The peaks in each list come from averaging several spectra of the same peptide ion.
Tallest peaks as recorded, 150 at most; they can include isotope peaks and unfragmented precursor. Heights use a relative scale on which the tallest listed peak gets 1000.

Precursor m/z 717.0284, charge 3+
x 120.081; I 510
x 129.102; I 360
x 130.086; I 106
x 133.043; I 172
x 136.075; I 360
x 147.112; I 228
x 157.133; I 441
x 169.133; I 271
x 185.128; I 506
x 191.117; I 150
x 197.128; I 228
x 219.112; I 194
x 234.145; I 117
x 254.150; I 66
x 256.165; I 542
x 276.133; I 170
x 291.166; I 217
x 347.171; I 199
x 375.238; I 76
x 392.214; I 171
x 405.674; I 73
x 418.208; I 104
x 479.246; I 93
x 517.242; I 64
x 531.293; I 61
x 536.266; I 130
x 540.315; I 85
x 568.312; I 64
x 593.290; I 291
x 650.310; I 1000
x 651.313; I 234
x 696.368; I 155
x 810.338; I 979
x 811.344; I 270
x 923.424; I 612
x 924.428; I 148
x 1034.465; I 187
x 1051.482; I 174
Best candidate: AIAFQPVGTGGVQLC[Carbamidomethyl]GGGSTGSK (confidence 99%)
Molecular formula: C91H149N27O31S
Intensity explained: 91%
Protein: Corneodesmosin (CDSN, Q15517)
Protein positions: 366-388
Protein's organism: Homo sapiens
Fragment assignments: y(8) (650.310); y(9) (810.338); y(10) (923.424); b(3) (256.165); F immonium (120.081); b(2) (185.128); a(2) (157.133); y(1)-H2O (129.102); y(7) (593.290); int PV-CO (169.133); y(9) M+1 (811.344); y(8) M+1 (651.313); y(1) (147.112); int PV (197.128); y(3) (291.166); int AFQ (347.171); int AF (219.112); y(11)-NH3 (1034.465); y(11) (1051.482); C(cam) immonium (133.043); y(4) (392.214); int FQ (276.133); int AF-CO (191.117); y(10) M+1 (924.428); y(6) (536.266); y(2) (234.145); y(1)-NH3 (130.086); y(5) (479.246); y(9) 2+ (405.674); int PVG (254.150); y(11)-H2O 2+ (517.242); b(5) (531.293)

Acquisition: Sample organism: Homo sapiens. Acquired with HCD fragmentation.